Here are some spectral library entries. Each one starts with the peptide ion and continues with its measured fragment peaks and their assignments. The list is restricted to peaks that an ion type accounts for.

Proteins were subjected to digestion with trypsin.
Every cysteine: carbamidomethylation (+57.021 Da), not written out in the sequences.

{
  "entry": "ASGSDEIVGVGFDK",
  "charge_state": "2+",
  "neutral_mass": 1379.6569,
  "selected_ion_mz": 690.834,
  "ions": [[303.12,392,"b4"],[389.13,134,"internal GSDE"],[400.14,161,"b5-H2O"],[409.21,183,"y3"],[466.23,140,"y4"],[565.30,64,"y5"],[642.26,134,"b7-H2O"],[660.28,408,"b7"],[721.39,655,"y7"],[741.33,199,"b8-H2O"],[759.35,70,"b8"],[834.47,210,"y8"],[1380.65,999,"parent"]]
}
Conf.: 0.99